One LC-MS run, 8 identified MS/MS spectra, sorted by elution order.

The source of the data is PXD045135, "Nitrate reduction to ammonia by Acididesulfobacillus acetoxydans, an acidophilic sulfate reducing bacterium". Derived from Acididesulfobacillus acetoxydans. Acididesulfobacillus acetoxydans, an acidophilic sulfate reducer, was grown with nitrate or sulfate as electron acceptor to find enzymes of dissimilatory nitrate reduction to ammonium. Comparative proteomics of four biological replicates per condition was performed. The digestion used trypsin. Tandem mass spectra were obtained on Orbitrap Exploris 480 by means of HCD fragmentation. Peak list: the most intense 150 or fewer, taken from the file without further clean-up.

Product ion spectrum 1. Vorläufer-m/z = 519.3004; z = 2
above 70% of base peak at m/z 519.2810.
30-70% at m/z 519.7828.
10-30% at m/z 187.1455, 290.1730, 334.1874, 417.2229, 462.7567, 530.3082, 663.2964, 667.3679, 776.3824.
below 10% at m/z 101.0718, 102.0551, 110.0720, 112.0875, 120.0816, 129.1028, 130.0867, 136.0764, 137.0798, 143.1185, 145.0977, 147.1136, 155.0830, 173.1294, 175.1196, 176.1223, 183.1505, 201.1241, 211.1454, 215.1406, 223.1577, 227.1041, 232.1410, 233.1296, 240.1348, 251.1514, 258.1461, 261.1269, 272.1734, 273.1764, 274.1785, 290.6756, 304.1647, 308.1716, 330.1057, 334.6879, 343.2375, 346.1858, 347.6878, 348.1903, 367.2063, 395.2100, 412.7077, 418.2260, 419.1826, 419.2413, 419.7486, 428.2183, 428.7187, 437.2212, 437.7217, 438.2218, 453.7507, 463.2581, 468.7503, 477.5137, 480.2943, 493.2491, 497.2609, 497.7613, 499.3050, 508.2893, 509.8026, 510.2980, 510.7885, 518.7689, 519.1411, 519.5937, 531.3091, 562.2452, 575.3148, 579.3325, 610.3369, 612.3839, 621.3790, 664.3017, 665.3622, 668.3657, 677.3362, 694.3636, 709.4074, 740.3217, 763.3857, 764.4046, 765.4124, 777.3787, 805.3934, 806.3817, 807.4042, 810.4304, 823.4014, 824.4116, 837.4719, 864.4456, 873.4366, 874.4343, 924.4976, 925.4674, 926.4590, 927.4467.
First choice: LSGLHLANGR [99%]
Ion assignments: y1 = 175.1196, y2 = 232.1410, y3 = 346.1858, y4 = 417.2229, y5 = 530.3082, y6 = 667.3679, y6²⁺ = 334.1874, y8 = 837.4719, y8²⁺ = 419.2413, y9 = 924.4976, y9²⁺ = 462.7567, b2 = 201.1241, b3 = 258.1461, b5 = 508.2893, b6 = 621.3790, y9-H2O²⁺ = 453.7507, b3-H2O = 240.1348, a2 = 173.1294, a5 = 480.2943, precursor-H2O²⁺ = 510.2980, precursor-NH3²⁺ = 510.7885, internal-LH-CO = 223.1577, internal-LH = 251.1514, internal-GLH = 308.1716, H immonium = 110.0720, R-NH3 immonium = 112.0875, y1 M+1 = 176.1223, y6²⁺ M+1 = 334.6879, y4 M+1 = 418.2260, y9²⁺ M+1 = 463.2581, y5 M+1 = 531.3091, y6 M+1 = 668.3657

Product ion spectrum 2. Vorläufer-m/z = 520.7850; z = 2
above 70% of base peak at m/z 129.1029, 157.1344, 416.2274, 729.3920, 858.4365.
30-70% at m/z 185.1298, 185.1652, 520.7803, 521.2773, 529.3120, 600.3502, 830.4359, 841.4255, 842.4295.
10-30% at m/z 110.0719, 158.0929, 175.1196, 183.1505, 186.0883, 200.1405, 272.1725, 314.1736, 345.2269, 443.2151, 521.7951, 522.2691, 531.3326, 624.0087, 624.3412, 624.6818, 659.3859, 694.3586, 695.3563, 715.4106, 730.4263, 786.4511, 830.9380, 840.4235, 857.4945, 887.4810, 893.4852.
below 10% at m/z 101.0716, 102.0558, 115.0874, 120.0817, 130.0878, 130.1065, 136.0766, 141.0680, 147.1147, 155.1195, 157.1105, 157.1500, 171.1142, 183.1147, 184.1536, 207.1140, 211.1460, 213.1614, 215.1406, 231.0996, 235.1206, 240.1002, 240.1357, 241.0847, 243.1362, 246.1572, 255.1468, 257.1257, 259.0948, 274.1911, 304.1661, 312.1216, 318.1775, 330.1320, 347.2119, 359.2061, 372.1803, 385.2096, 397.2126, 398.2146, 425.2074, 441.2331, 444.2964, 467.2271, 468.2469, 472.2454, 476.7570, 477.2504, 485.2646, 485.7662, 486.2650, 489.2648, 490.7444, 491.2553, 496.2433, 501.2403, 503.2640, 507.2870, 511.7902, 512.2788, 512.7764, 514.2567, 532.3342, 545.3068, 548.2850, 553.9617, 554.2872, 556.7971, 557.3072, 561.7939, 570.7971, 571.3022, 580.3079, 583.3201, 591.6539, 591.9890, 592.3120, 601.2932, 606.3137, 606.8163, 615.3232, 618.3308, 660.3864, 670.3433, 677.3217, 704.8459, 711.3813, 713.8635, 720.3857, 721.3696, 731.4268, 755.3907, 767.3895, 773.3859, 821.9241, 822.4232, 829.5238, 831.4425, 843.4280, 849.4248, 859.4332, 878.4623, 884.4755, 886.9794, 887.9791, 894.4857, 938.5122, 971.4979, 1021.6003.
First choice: AKFNLYER [90%]
Ion assignments: y1 = 175.1196, y2 = 304.1661, y3 = 467.2271, y4 = 580.3079, y5 = 694.3586, y6 = 841.4255, y7²⁺ = 485.2646, b2 = 200.1405, b3 = 347.2119, y1-H2O = 157.1105, y1-NH3 = 158.0929, y5-NH3 = 677.3217, y7-NH3²⁺ = 476.7570, b2-NH3 = 183.1147, b5-NH3 = 557.3072, b6-NH3 = 720.3857, b7-NH3 = 849.4248, b7-NH3²⁺ = 425.2074, precursor²⁺ = 520.7803, E immonium = 102.0558, F immonium = 120.0817, Y immonium = 136.0766, y7²⁺ M+1 = 485.7662, y7²⁺ M+2 = 486.2650, y5 M+1 = 695.3563, y6 M+1 = 842.4295, y6 M+2 = 843.4280
Probably co-isolated: ALEEALGSPR (2+, m/z 521.78): b2 = 185.1298, y2 = 272.1725, b3 = 314.1736, y3 = 359.2061, y4 = 416.2274, b4 = 443.2151, b5 = 514.2567, y5 = 529.3120, y6 = 600.3502, y7 = 729.3920, y8 = 858.4365

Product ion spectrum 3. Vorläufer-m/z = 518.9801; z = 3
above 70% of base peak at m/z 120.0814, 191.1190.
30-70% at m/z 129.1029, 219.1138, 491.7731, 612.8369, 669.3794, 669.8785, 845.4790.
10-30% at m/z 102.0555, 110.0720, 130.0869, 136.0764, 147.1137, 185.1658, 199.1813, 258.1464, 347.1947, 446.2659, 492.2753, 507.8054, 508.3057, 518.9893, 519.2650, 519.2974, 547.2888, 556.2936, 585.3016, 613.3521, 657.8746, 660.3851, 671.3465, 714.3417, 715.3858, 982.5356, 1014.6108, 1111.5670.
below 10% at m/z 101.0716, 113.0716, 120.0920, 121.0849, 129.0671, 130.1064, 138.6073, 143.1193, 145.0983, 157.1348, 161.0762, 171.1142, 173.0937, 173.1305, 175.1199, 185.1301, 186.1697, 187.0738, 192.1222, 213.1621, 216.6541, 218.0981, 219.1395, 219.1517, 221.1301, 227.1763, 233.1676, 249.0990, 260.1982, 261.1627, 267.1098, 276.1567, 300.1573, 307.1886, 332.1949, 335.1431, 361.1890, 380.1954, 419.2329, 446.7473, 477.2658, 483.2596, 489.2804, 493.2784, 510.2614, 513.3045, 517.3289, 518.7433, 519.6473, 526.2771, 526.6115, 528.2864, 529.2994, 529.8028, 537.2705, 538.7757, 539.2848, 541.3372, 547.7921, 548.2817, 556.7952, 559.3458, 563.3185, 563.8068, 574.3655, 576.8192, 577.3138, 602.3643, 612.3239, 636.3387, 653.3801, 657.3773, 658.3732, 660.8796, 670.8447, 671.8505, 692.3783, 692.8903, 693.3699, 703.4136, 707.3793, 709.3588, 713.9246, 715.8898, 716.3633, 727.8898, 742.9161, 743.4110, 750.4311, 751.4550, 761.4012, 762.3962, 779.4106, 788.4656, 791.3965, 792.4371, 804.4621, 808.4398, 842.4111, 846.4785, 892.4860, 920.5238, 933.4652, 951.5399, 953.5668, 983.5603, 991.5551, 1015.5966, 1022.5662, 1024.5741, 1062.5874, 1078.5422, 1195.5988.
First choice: KLGLEPLTTLKADR [90%]
Ion assignments: y1 = 175.1199, y3 = 361.1890, y4 = 489.2804, y5 = 602.3643, y6 = 703.4136, y7 = 804.4621, y9 = 1014.6108, y9²⁺ = 507.8054, y12²⁺ = 657.3773, y13²⁺ = 713.9246, b5 = 541.3372, b9 = 953.5668, y10-H2O²⁺ = 563.3185, y10-NH3²⁺ = 563.8068, precursor-NH3³⁺ = 513.3045, E immonium = 102.0555, y9²⁺ M+1 = 508.3057, y12²⁺ M+1 = 657.8746, y12²⁺ M+2 = 658.3732
Probably co-isolated: AFLIEHGQTIVAEK (3+, m/z 519.29): y1 = 147.1137, b2 = 219.1138, y2 = 276.1567, y3 = 347.1947, y4 = 446.2659, y5 = 559.3458, y8 = 845.4790, y9 = 982.5356

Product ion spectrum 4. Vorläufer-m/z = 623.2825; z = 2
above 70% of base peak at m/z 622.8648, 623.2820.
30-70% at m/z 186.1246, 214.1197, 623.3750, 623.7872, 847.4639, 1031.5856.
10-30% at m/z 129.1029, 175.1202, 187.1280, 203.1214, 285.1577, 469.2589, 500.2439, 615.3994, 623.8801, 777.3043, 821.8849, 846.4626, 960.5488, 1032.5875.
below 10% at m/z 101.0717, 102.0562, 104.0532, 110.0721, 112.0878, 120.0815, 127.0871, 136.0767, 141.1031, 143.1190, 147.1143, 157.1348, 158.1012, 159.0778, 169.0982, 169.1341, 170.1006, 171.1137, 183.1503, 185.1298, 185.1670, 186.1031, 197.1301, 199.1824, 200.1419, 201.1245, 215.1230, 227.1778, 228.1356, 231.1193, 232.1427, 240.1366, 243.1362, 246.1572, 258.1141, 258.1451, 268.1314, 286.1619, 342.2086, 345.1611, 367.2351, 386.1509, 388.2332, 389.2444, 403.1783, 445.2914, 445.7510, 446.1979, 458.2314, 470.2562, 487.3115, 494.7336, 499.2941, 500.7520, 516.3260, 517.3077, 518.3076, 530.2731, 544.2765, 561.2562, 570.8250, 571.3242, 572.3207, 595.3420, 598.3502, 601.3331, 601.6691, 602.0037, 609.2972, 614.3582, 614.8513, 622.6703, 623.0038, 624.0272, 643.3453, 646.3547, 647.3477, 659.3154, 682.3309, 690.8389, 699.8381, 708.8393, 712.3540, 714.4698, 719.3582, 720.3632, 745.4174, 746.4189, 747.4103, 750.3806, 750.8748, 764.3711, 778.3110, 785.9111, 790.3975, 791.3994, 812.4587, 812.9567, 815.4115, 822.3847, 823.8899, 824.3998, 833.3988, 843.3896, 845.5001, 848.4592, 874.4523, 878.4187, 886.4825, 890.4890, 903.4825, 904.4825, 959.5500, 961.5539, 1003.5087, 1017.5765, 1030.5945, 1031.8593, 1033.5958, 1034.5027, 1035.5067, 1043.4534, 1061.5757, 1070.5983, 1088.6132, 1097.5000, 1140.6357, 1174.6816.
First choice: MDRMGADFFR [90%]
Ion assignments: y1 = 175.1202, y3 = 469.2589, y6 = 712.3540, y7 = 843.3896, y8²⁺ = 500.2439, b3 = 403.1783, b7 = 777.3043, y9-NH3 = 1097.5000, b3-NH3 = 386.1509, precursor²⁺ = 623.2820, M immonium = 104.0532, R-NH3 immonium = 112.0878, F immonium = 120.0815, precursor²⁺ M+1 = 623.7872, b7 M+1 = 778.3110
Probably co-isolated: NVAITVEQLEK (2+, m/z 622.35): y1 = 147.1143, b2 = 214.1197, b3 = 285.1577, y3 = 389.2444, b5 = 499.2941, y6 = 745.4174, y7 = 846.4626, y8 = 959.5500

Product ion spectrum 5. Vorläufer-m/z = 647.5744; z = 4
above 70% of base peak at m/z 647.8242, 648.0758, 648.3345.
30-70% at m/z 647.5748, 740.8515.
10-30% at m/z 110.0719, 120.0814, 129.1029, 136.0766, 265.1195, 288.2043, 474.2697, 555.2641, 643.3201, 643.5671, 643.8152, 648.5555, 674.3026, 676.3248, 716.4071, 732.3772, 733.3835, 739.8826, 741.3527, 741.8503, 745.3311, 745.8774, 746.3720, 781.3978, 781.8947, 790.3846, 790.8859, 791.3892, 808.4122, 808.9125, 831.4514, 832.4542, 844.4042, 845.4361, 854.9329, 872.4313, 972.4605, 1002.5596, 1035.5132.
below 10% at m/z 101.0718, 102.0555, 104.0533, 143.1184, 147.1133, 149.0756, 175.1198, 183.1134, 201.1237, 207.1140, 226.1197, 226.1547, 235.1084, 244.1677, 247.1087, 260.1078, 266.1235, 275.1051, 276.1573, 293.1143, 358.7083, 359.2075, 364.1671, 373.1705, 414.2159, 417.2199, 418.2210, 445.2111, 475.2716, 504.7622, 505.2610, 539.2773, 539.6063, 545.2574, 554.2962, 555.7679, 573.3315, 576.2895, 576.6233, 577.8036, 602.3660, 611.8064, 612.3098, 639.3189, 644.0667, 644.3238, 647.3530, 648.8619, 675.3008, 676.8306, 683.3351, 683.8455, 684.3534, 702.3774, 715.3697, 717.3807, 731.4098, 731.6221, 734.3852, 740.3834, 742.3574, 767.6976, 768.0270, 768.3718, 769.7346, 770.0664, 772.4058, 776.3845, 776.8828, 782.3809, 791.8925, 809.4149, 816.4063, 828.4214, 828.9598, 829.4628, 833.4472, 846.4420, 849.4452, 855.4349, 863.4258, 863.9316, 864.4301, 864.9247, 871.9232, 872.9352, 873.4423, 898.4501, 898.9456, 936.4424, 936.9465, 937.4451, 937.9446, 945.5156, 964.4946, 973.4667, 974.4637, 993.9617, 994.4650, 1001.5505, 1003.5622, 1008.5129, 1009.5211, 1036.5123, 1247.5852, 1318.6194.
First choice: RAGEMEAVQHLEEVYENKGEIR [99%]
Ion assignments: y1 = 175.1198, y2 = 288.2043, y4 = 474.2697, y5 = 602.3660, y6 = 716.4071, y6²⁺ = 358.7083, y8 = 1008.5129, y8²⁺ = 504.7622, y9²⁺ = 554.2962, y11²⁺ = 683.3351, y12²⁺ = 739.8826, y13²⁺ = 808.4122, y13³⁺ = 539.2773, y14²⁺ = 872.4313, y19³⁺ = 768.3718, b4 = 414.2159, b5 = 545.2574, b6 = 674.3026, b7 = 745.3311, b7²⁺ = 373.1705, b8 = 844.4042, b9 = 972.4605, b10²⁺ = 555.2641, b11²⁺ = 611.8064, b12²⁺ = 676.3248, b13²⁺ = 740.8515, b14²⁺ = 790.3846, b15²⁺ = 871.9232, b16²⁺ = 936.4424, y7-NH3 = 828.4214, y14-NH3²⁺ = 863.9316, b7-H2O²⁺ = 364.1671, a8 = 816.4063, precursor-NH3⁴⁺ = 643.3201, precursor⁴⁺ = 647.5748, internal-YE-CO = 265.1195, internal-YE-H2O = 275.1051, internal-YE = 293.1143, Q immonium = 101.0718, E immonium = 102.0555, M immonium = 104.0533, H immonium = 110.0719, Y immonium = 136.0766, internal-YE-CO M+1 = 266.1235, y6²⁺ M+1 = 359.2075, y4 M+1 = 475.2716, y8²⁺ M+1 = 505.2610, b10²⁺ M+1 = 555.7679, b11²⁺ M+1 = 612.3098, precursor-NH3⁴⁺ M+1 = 643.5671, precursor-NH3⁴⁺ M+2 = 643.8152, precursor-NH3⁴⁺ M+3 = 644.0667, precursor⁴⁺ M+1 = 647.8242, precursor⁴⁺ M+2 = 648.0758, b6 M+1 = 675.3008, b12²⁺ M+1 = 676.8306, y12²⁺ M+1 = 740.3834, b13²⁺ M+1 = 741.3527, b13²⁺ M+2 = 741.8503, b13²⁺ M+3 = 742.3574, b14²⁺ M+1 = 790.8859, b14²⁺ M+2 = 791.3892, b14²⁺ M+3 = 791.8925, y13²⁺ M+1 = 808.9125, y13²⁺ M+2 = 809.4149, y14-NH3²⁺ M+1 = 864.4301, y14-NH3²⁺ M+2 = 864.9247, y14²⁺ M+1 = 872.9352, y14²⁺ M+2 = 873.4423, b16²⁺ M+1 = 936.9465, b16²⁺ M+2 = 937.4451, b16²⁺ M+3 = 937.9446, b9 M+1 = 973.4667, b9 M+2 = 974.4637, y8 M+1 = 1009.5211

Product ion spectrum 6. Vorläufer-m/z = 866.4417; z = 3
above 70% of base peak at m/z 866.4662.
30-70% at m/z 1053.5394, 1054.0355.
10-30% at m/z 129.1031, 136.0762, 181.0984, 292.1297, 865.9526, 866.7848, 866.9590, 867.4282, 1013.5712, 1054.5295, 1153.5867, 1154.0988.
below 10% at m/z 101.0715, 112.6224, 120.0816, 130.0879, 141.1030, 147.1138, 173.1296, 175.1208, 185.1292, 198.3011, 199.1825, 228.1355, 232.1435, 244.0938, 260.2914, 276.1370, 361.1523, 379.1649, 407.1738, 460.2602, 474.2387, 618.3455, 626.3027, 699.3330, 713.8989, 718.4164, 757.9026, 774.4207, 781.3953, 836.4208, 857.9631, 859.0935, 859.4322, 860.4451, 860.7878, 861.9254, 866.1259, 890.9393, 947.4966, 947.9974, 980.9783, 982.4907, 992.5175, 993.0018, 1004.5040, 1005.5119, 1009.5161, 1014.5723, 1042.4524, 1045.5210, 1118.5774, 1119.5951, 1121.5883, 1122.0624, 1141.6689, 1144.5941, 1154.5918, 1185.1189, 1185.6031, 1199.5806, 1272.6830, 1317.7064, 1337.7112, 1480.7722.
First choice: YQSLPDLGGWYAKNTGNTEELLK [90%]
Ion assignments: y1 = 147.1138, y10 = 1118.5774, y12 = 1317.7064, y13 = 1480.7722, y16²⁺ = 890.9393, y17²⁺ = 947.4966, y19²⁺ = 1053.5394, y21²⁺ = 1153.5867, b2 = 292.1297, b3 = 379.1649, y1-H2O = 129.1031, y1-NH3 = 130.0879, y21-H2O²⁺ = 1144.5941, b3-H2O = 361.1523, b4-H2O = 474.2387, internal-LGG = 228.1355, internal-GWY = 407.1738, Q immonium = 101.0715, Y immonium = 136.0762, y17²⁺ M+1 = 947.9974, y19²⁺ M+1 = 1054.0355, y19²⁺ M+2 = 1054.5295

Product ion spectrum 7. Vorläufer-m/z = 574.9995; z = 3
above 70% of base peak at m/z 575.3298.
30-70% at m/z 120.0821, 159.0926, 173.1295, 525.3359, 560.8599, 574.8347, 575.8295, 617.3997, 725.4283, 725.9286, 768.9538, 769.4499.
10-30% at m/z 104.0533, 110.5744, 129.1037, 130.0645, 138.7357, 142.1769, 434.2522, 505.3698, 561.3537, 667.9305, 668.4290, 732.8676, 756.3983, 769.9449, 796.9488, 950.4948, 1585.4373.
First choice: WSDTLAGLVAALRPPR [90%]
Ion assignments: y4 = 525.3359, y11²⁺ = 560.8599, y12²⁺ = 617.3997, y13²⁺ = 667.9305, y14²⁺ = 725.4283, y15²⁺ = 768.9538, W immonium = 159.0926, y13²⁺ M+1 = 668.4290, y14²⁺ M+1 = 725.9286, y15²⁺ M+1 = 769.4499, y15²⁺ M+2 = 769.9449

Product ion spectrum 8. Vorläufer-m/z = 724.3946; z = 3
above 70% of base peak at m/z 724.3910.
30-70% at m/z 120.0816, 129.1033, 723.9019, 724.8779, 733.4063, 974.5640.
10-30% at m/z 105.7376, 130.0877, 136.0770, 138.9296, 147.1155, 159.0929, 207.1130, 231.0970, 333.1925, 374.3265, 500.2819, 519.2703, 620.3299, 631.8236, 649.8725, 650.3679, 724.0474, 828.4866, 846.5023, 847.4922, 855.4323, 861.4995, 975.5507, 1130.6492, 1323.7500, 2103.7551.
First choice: AATESLVNSPAGVQILTWWK [90%]
Ion assignments: y1 = 147.1155, y2 = 333.1925, y3 = 519.2703, y4 = 620.3299, y5 = 733.4063, y6 = 846.5023, y7 = 974.5640, y9 = 1130.6492, y11²⁺ = 649.8725, y1-H2O = 129.1033, y1-NH3 = 130.0877, y6-H2O = 828.4866, y15-H2O²⁺ = 847.4922, b9-H2O = 855.4323, W immonium = 159.0929